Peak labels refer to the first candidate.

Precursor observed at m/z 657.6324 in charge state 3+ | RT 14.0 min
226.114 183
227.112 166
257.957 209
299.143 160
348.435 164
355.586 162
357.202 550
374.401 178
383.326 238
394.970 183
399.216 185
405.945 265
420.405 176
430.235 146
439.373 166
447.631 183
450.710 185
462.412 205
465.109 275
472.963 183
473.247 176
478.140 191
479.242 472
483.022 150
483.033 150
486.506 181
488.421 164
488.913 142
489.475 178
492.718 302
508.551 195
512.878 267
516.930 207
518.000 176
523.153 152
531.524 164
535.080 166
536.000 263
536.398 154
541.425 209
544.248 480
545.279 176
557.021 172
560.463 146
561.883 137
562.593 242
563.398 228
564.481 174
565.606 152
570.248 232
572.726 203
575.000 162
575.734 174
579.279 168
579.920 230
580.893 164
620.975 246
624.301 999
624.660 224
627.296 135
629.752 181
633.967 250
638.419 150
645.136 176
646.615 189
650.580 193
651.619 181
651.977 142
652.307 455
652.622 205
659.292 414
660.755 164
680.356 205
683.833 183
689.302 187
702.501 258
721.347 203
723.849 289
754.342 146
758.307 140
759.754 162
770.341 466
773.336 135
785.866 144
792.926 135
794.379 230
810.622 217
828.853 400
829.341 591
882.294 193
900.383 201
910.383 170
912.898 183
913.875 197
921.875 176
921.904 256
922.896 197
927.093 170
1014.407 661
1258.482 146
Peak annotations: none
Sequences that fit: unidentified
Precursor neutral mass: 1969.875 Da

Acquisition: Taxon: Homo sapiens. Sample conditions: strain: FreeStyle 293-F; material: cells; treatment: biotinylated GCGR agonist; dose: 1 µM; time: 10 min. The protease used was trypsin.